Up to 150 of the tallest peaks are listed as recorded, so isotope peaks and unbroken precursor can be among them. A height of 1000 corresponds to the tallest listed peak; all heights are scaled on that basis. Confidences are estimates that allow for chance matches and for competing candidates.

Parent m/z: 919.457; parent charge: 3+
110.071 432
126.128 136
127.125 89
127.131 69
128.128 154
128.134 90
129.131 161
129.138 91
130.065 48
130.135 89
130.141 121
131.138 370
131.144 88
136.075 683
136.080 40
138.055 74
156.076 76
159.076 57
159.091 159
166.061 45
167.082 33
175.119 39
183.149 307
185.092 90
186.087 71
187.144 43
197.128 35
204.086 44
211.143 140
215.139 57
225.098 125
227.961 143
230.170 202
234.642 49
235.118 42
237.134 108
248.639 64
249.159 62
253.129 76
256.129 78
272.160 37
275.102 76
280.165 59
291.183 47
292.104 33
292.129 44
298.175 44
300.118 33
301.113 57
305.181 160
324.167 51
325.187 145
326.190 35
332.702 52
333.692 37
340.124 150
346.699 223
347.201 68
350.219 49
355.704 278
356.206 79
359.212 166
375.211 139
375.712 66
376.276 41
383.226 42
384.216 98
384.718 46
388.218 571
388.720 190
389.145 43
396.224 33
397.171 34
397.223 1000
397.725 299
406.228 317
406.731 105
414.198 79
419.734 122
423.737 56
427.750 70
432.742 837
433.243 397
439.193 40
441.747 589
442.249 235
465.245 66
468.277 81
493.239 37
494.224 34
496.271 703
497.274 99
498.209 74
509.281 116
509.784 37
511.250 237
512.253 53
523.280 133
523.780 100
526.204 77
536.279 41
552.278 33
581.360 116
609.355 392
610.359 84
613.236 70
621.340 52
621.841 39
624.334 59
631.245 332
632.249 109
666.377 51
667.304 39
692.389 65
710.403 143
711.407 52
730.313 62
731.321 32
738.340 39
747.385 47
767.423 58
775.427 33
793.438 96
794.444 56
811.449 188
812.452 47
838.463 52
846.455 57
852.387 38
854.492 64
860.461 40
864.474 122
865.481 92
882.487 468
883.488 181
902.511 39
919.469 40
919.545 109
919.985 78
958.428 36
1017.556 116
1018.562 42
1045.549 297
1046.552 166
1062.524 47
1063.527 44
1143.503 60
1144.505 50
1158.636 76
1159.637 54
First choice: [TMT6plex]-EHITTAYITGSPLNADIVHSDWS
Match probability: 90%
PTMs: a TMT 6/10/11-plex tag on the N-terminus
Theoretical neutral mass: 2755.3656 Da
Cleavages seen: 13 of 22
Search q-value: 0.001
Specificity: one end was not made by the enzyme
What each peak is:
ion	m/z
y2	292.129
y5	631.245
y6	730.313
y8	958.428
y10	1143.503
b1	359.212
b2	496.271
b2^2	248.639
b3	609.355
b3^2	305.181
b4	710.403
b4^2	355.704
b5	811.449
b5^2	406.228
b6	882.487
b6^2	441.747
b7	1045.549
b7^2	523.280
b8	1158.636
y3-18	389.145
y5-18	613.236
b4-18	692.389
b4-18^2	346.699
b5-18	793.438
b5-18^2	397.223
b6-18^2	432.742
b9-18^2	621.340
a2	468.277
a3	581.360
a6	854.492
a7	1017.556
int. TG	159.076
int. SP-18	167.082
int. PL-28	183.149
int. SP	185.092
int. NA	186.087
int. IT-28	187.144
int. IT-18	197.128
int. PL	211.143
int. IT	215.139
int. HS	225.098
int. VH	237.134
int. ITG	272.160
int. SPL-18	280.165
int. SPL	298.175
int. NAD	301.113
int. VHS	324.167
int. PLN	325.187
int. HSD	340.124
int. IVH	350.219
int. PLNA	396.224
int. LNAD	414.198
int. VHSD	439.193
int. DIVH	465.245
int. PLNAD	511.250
int. HSDW	526.204
int. PLNADI	624.334
imm(H)	110.071
imm(Y)	136.075
imm(W)	159.091
cleaved tag	230.170
reporter	126.128
reporter	127.125
reporter	127.131
reporter	128.128
reporter	128.134
reporter	129.131
reporter	129.138
reporter	130.135
reporter	130.141
reporter	131.138
reporter	131.144
int. PLN iso1	326.190
b4-18^2 iso1	347.201
b4^2 iso1	356.206
b5-18^2 iso1	397.725
b5^2 iso1	406.731
b6-18^2 iso1	433.243
b6^2 iso1	442.249
b2 iso1	497.274
int. PLNAD iso1	512.253
b7^2 iso1	523.780
b3 iso1	610.359
b9-18^2 iso1	621.841
y5 iso1	632.249
b4 iso1	711.407
y6 iso1	731.321
b5-18 iso1	794.444
b5 iso1	812.452
b6 iso1	883.488
a7 iso1	1018.562
b7 iso1	1046.552
y10 iso1	1144.505
b8 iso1	1159.637

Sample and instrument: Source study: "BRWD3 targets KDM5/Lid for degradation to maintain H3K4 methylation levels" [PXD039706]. Sample origin: Drosophila melanogaster. Sample details: material: embryos; time: 18-24 h after egg laying; extract: anti-HA immunoprecipitation; mixed conditions: BRWD3-HA IP and Oregon-R control IP, 3 replicates each. The enzyme used for digestion was trypsin. Instrument: Orbitrap Fusion, HCD.